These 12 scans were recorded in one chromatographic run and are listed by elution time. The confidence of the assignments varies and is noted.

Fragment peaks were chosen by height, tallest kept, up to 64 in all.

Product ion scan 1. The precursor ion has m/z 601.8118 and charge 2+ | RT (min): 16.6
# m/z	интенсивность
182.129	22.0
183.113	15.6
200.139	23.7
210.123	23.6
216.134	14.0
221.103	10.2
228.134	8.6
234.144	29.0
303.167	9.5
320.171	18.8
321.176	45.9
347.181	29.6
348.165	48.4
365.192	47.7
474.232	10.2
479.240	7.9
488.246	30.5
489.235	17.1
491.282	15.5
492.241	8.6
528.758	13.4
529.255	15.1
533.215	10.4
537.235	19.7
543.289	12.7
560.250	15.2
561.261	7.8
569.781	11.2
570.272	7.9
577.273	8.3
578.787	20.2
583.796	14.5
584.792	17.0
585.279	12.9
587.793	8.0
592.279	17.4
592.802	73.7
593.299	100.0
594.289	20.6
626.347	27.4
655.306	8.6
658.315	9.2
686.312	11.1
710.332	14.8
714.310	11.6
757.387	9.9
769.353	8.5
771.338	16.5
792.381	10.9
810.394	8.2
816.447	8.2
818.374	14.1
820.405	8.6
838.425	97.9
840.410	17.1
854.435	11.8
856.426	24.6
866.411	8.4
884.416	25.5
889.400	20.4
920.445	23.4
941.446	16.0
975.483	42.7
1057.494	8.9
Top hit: not identified

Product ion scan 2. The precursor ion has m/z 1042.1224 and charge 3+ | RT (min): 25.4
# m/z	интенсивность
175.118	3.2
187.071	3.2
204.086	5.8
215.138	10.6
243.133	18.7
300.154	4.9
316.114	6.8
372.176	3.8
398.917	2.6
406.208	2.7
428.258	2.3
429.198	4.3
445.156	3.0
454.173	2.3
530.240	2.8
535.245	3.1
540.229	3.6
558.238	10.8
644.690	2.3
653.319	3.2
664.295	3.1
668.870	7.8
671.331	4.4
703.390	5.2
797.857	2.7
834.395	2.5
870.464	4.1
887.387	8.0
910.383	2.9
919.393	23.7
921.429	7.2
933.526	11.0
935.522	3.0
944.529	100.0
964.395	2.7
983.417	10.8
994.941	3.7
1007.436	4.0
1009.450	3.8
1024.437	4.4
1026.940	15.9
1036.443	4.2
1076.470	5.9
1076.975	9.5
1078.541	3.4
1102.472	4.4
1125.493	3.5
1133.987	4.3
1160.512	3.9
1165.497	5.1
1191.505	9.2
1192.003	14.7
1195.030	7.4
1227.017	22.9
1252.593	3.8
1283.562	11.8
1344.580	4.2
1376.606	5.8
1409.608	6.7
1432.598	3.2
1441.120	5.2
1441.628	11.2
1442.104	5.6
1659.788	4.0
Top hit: IEEGEIADDVSGAPM(+15.99)DANKEDSAVEEGSSR via the M+1 peak, probability 0.95
Ions assigned: 175.118 = y1, 187.071 = EG internal, 215.138 = a2, 243.133 = b2, 300.154 = GEI internal, 316.114 = EEG internal, 372.176 = b3, 406.208 = y4, 429.198 = b4, 445.156 = EEGE internal, 535.245 = y5, 540.229 = b5-H2O, 558.238 = b5, 653.319 = b6-H2O, 664.295 = y6, 671.331 = b6, 834.395 = y8, 910.383 = y17-H2O 2+, 919.393 = y17 2+, 921.429 = y9, 983.417 = y19 2+, 994.941 = y20-CH4SO 2+, 1026.940 = y20 2+, 1036.443 = y10, 1076.470 = y21 2+, 1076.975 = y21 2+ M+1, 1133.987 = y22 2+, 1165.497 = y11, 1191.505 = y23 2+, 1192.003 = y23 2+ M+1, 1227.017 = y24 2+, 1283.562 = y25 2+, 1376.606 = y27 2+, 1432.598 = y28-NH3 2+, 1441.120 = y28 2+, 1441.628 = y28 2+ M+1

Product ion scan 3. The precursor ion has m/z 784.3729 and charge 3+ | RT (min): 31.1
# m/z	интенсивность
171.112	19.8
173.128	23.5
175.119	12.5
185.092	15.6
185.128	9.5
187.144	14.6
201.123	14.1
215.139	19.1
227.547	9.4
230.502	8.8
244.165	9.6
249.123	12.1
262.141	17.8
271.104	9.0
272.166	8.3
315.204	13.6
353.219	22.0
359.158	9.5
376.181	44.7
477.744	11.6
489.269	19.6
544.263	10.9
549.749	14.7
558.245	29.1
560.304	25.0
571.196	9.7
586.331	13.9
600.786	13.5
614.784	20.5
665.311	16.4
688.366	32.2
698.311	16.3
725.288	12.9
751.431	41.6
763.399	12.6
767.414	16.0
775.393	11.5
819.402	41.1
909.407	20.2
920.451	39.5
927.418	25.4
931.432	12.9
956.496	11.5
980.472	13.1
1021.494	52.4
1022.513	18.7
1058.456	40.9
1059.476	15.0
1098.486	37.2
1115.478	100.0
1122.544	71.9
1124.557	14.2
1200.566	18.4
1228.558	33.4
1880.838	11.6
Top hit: LGRPEDDGSMGITTTMQAINDK via the M+1 peak, probability 0.99
Ions assigned: 171.112 = b2, 185.128 = AI internal, 187.144 = IT-CO internal, 215.139 = IT internal, 262.141 = y2, 359.158 = y3-NH3, 376.181 = y3, 489.269 = y4, 558.245 = b11 2+, 560.304 = y5, 614.784 = b12 2+, 665.311 = b13 2+, 688.366 = y6, 819.402 = y7, 909.407 = b9-H2O, 920.451 = y8, 927.418 = b9, 931.432 = b18 2+, 1021.494 = y9, 1058.456 = b10, 1115.478 = b11, 1122.544 = y10, 1200.566 = a12, 1228.558 = b12

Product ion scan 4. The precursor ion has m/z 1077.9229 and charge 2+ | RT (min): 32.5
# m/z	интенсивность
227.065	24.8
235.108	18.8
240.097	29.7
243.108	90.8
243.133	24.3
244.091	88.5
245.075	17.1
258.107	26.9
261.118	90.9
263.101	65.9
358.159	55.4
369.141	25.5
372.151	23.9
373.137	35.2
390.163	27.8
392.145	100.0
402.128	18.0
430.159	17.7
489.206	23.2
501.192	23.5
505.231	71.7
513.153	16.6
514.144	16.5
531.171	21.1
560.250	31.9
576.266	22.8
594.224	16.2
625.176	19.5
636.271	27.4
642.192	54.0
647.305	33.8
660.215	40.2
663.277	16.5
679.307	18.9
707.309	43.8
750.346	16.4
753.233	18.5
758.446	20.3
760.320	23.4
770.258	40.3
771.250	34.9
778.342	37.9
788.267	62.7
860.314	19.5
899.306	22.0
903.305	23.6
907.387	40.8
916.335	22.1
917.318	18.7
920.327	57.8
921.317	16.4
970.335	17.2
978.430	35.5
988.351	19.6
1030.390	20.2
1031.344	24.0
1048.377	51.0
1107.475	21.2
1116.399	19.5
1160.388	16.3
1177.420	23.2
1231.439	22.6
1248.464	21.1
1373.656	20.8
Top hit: FDELMAAEAEQN(+0.98)GDNEEQN, probability 0.60; or FDELMAAEAEQNGDN(+0.98)EEQN, probability 0.30
The doubt is over which residue is modified.
Ions assigned for the first candidate: 227.065 = DE-H2O internal, 235.108 = a2, 240.097 = EQ-H2O internal, 243.108 = y2-H2O, 243.133 = EL internal, 244.091 = y2-NH3, 245.075 = DE internal, 258.107 = EQ internal, 261.118 = y2, 263.101 = b2, 358.159 = DEL internal, 372.151 = y3-H2O, 373.137 = y3-NH3, 390.163 = y3, 392.145 = b3, 402.128 = N(+0.98)GDN internal, 430.159 = EQN(+0.98)G internal, 489.206 = DELM internal, 501.192 = y4-H2O, 505.231 = b4, 636.271 = b5, 707.309 = b6, 750.346 = a7, 760.320 = b7-H2O, 778.342 = b7, 788.267 = y7-NH3, 903.305 = y8-NH3, 907.387 = b8, 920.327 = y8, 978.430 = b9, 1030.390 = y9-H2O, 1031.344 = y9-NH3, 1048.377 = y9, 1107.475 = b10, 1160.388 = y10-NH3, 1177.420 = y10, 1231.439 = y11-NH3, 1248.464 = y11

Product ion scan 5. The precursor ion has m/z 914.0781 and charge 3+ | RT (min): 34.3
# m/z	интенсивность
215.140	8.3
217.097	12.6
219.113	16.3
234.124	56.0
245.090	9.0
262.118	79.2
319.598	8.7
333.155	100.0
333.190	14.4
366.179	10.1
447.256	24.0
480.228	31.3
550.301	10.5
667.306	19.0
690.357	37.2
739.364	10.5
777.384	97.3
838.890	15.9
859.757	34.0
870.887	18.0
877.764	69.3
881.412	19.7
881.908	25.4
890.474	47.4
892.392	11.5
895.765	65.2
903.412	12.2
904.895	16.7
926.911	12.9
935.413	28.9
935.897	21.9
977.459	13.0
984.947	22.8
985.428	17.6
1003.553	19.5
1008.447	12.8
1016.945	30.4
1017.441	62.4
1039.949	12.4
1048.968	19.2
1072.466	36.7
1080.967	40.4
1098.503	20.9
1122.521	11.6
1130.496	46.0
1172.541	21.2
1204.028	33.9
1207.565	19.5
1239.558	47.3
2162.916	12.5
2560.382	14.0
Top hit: NFAFVQYESEDDASRALEATNM(+15.99)SK via the M+1 peak, probability 0.90
Ions assigned: 219.113 = FA internal, 234.124 = a2, 245.090 = b2-NH3, 262.118 = b2, 333.155 = b3, 366.179 = FAF internal, 480.228 = b4, 667.306 = y6, 838.890 = y16-CH4SO 2+, 870.887 = y16 2+, 892.392 = y8-NH3, 903.412 = y17-CH4SO 2+, 926.911 = y17-NH3 2+, 935.413 = y17 2+, 984.947 = y18-CH4SO 2+, 1008.447 = y18-NH3 2+, 1016.945 = y18 2+, 1017.441 = y18 2+ M+1, 1048.968 = y19-CH4SO 2+, 1072.466 = b19 2+, 1080.967 = y19 2+, 1098.503 = y20-CH4SO 2+, 1130.496 = y20 2+, 1204.028 = y21 2+, 1239.558 = y22 2+

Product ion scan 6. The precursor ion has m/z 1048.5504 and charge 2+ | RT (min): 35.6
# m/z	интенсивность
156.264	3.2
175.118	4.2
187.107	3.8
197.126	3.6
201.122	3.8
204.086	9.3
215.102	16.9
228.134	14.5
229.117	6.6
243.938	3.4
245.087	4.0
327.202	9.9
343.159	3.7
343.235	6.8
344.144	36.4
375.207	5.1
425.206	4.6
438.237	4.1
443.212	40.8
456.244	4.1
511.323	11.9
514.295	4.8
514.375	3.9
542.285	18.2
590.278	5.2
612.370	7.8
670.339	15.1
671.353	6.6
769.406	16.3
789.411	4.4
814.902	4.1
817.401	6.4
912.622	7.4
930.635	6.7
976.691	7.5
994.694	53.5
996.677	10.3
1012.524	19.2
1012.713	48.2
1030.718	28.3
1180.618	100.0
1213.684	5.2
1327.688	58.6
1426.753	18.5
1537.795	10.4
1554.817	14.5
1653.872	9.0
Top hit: DVEVVQVFPAPSSETPAPVK, probability 0.75
Ions assigned: 187.107 = a2, 197.126 = PV internal, 201.122 = VE-CO internal, 215.102 = b2, 228.134 = VQ internal, 229.117 = VE internal, 327.202 = VVQ internal, 343.159 = APSS internal, 343.235 = y3, 344.144 = b3, 425.206 = b4-H2O, 443.212 = b4, 456.244 = EVVQ internal, 511.323 = y5, 542.285 = b5, 612.370 = y6, 670.339 = b6, 769.406 = b7, 1012.524 = y10, 1180.618 = y12, 1327.688 = y13, 1426.753 = y14, 1537.795 = y15-NH3, 1554.817 = y15, 1653.872 = y16

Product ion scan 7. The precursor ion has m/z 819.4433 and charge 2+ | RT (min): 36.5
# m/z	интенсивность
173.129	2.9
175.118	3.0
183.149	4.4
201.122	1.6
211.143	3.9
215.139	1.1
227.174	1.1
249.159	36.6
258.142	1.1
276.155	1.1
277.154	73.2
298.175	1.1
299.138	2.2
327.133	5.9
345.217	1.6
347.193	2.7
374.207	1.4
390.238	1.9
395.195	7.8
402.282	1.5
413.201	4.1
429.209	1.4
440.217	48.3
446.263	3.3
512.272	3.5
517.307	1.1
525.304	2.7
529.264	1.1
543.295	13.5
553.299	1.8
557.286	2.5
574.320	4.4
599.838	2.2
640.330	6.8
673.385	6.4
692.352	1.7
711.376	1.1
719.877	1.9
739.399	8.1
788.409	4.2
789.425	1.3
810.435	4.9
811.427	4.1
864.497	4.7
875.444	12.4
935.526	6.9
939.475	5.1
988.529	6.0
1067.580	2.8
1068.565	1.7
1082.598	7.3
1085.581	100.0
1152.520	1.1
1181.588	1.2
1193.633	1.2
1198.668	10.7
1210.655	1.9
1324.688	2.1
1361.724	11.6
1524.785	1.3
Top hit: IYYLPLSDVQVAEK, probability 0.75
Ions assigned: 173.129 = LS-CO internal, 183.149 = LP-CO internal, 201.122 = LS internal, 211.143 = LP internal, 249.159 = a2, 258.142 = y2-H2O, 276.155 = y2, 277.154 = b2, 298.175 = PLS internal, 299.138 = YY-CO internal, 327.133 = YY internal, 347.193 = y3, 374.207 = YLP internal, 413.201 = PLSD internal, 440.217 = b3, 446.263 = y4, 512.272 = PLSDV internal, 525.304 = a4, 543.295 = y10 2+, 553.299 = b4, 557.286 = y5-NH3, 574.320 = y5, 599.838 = y11 2+, 640.330 = PLSDVQ internal, 673.385 = y6, 788.409 = y7, 810.435 = parent-H2O 2+, 875.444 = y8, 988.529 = y9, 1067.580 = y10-H2O, 1068.565 = y10-NH3, 1085.581 = y10, 1198.668 = y11, 1361.724 = y12, 1524.785 = y13

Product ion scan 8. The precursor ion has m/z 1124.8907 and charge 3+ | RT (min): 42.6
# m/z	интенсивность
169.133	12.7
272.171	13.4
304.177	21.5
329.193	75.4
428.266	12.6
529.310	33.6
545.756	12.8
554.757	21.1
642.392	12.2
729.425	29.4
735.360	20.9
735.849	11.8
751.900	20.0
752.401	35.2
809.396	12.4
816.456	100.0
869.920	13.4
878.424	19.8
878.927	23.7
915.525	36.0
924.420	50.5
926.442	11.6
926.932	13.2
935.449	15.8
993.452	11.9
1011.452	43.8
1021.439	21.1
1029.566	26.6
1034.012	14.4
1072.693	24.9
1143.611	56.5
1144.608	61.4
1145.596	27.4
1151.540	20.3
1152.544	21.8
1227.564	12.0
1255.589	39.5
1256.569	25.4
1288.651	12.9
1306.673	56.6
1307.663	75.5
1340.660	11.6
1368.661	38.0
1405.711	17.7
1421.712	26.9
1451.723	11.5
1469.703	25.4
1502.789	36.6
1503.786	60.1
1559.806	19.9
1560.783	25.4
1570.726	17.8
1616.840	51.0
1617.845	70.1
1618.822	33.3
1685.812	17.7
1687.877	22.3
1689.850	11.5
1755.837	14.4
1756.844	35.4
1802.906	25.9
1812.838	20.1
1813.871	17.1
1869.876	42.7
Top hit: FRPSSAYDSPFLTTNAGGPVYNNVSSLTVGPR via the M+1 peak, probability 0.85
Ions assigned: 272.171 = y2, 304.177 = b2, 329.193 = y3, 428.266 = y4, 529.310 = y5, 545.756 = b10-H2O 2+, 554.757 = b10 2+, 642.392 = y6, 729.425 = y7, 735.360 = b13 2+, 751.900 = y14 2+, 752.401 = y14 2+ M+1, 809.396 = b7, 816.456 = y8, 878.424 = b16 2+, 878.927 = b16 2+ M+1, 915.525 = y9, 924.420 = b8, 926.442 = b18-H2O 2+, 926.932 = b18-NH3 2+, 935.449 = b18 2+, 993.452 = b9-H2O, 1011.452 = b9, 1029.566 = y10, 1143.611 = y11, 1144.608 = y11 M+1, 1255.589 = b11, 1288.651 = y12-H2O, 1306.673 = y12, 1340.660 = a12, 1368.661 = b12, 1469.703 = b13, 1502.789 = y14, 1503.786 = y14 M+1, 1559.806 = y15, 1616.840 = y16, 1617.845 = y16 M+1, 1687.877 = y17, 1755.837 = b16, 1756.844 = b16 M+1, 1812.838 = b17, 1869.876 = b18

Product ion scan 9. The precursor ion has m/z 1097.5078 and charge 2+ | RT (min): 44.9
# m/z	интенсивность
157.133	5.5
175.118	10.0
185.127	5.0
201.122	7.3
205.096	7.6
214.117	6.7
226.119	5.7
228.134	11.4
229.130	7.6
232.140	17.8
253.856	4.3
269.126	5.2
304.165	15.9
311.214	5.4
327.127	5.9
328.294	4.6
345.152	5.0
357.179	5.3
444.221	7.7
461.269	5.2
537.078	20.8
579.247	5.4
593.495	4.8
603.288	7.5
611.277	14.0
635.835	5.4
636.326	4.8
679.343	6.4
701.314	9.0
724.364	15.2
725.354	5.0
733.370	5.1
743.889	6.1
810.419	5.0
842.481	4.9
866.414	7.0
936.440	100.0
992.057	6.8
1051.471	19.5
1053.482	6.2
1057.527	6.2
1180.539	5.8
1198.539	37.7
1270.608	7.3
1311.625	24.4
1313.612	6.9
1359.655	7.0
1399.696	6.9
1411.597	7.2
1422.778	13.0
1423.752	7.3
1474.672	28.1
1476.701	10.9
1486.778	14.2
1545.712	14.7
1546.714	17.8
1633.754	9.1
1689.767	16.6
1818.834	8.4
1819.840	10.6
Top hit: FGVAEGSAYLFDPDIYTDGR via the M+1 peak, probability 0.99
Ions assigned: 175.118 = y1, 205.096 = b2, 228.134 = GVA internal, 232.140 = y2, 304.165 = b3, 611.277 = y5, 701.314 = b8-H2O, 724.364 = y6, 936.440 = y8, 1051.471 = y9, 1180.539 = y10-H2O, 1198.539 = y10, 1311.625 = y11, 1474.672 = y12, 1545.712 = y13, 1546.714 = y13 M+1, 1689.767 = y15, 1818.834 = y16, 1819.840 = y16 M+1

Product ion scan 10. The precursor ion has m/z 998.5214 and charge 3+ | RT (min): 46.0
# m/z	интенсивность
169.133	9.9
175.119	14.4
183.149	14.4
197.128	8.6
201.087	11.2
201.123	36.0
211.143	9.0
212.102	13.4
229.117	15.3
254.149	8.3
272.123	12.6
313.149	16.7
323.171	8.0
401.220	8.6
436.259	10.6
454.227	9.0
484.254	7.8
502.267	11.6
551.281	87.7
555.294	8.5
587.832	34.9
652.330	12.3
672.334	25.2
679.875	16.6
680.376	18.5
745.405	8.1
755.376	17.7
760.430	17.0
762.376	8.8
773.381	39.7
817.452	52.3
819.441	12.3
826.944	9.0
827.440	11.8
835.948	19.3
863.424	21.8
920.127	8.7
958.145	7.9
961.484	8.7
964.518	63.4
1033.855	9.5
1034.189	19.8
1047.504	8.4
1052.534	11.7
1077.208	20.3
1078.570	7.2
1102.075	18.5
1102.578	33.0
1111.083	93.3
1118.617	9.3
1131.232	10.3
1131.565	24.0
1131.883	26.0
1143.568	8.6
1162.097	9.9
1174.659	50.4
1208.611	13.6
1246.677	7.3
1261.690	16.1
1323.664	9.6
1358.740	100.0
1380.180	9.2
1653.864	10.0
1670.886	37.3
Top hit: AEAPVGFTPPQLDPNTPSPIFGGSTGGLLR, probability 0.90
Ions assigned: 169.133 = PV-CO internal, 175.119 = y1, 183.149 = PI-CO internal, 197.128 = PV internal, 201.087 = b2, 201.123 = LD-CO internal, 211.143 = PI internal, 212.102 = PN internal, 229.117 = LD internal, 254.149 = PVG internal, 272.123 = b3, 313.149 = PNT internal, 323.171 = PPQ internal, 401.220 = PVGF internal, 436.259 = PPQL internal, 454.227 = PQLD internal, 502.267 = PVGFT internal, 551.281 = PPQLD internal, 587.832 = y12 2+, 672.334 = b7, 679.875 = y14 2+, 680.376 = y14 2+ M+1, 755.376 = b8-H2O, 760.430 = y8, 773.381 = b8, 817.452 = y9, 826.944 = y17-H2O 2+, 827.440 = y17-NH3 2+, 835.948 = y17 2+, 964.518 = y10, 1102.075 = y22-H2O 2+, 1102.578 = y22-NH3 2+, 1111.083 = y22 2+, 1174.659 = y12, 1261.690 = y13, 1323.664 = b13, 1358.740 = y14, 1653.864 = y17-NH3, 1670.886 = y17

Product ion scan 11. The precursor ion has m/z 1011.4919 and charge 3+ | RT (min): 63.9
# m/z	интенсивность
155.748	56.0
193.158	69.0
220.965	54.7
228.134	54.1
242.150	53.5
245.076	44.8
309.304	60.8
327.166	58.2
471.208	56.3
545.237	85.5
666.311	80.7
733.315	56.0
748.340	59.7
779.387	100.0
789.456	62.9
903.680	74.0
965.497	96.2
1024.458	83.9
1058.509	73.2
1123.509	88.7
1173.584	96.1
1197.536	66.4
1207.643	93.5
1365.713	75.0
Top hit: NDPAFSYEETVQTAISALQSVLQEDFK via the M+2 peak, probability 0.55
Ions assigned: 545.237 = b5, 666.311 = y5, 779.387 = y6, 965.497 = y8

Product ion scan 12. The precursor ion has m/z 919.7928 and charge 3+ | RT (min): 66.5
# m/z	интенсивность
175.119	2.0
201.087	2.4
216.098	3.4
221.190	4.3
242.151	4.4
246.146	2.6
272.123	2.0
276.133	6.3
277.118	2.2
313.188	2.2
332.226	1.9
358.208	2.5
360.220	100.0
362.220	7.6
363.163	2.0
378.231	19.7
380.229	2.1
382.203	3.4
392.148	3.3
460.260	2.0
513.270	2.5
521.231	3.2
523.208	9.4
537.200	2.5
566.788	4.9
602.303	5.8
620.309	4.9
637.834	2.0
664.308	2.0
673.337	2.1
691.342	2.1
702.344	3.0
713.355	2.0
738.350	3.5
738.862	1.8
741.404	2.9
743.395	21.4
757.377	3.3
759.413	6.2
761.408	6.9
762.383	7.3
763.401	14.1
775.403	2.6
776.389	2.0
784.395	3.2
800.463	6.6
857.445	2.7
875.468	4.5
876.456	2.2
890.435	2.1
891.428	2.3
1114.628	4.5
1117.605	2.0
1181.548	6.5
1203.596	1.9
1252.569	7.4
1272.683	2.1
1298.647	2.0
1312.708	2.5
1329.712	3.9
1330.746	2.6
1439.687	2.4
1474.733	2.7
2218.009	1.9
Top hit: FQSSAVAALQEAAEAYLVGLFEDTNL, probability 0.90
Ions assigned: 246.146 = y2, 276.133 = b2, 363.163 = b3, 521.231 = b5, 602.303 = b6-H2O, 620.309 = b6, 673.337 = b7-H2O, 691.342 = b7, 762.383 = b8, 857.445 = b9-H2O, 875.468 = b9, 890.435 = y8-H2O, 1203.596 = b12, 1474.733 = b15

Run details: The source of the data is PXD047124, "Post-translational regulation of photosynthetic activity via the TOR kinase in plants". The sample was obtained from Nicotiana benthamiana. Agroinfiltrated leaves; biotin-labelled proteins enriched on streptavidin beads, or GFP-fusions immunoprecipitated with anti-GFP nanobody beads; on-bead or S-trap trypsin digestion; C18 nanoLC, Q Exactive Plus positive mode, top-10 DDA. Sample conditions: material: leaf. Protease: trypsin. The fragmentation method was HCD.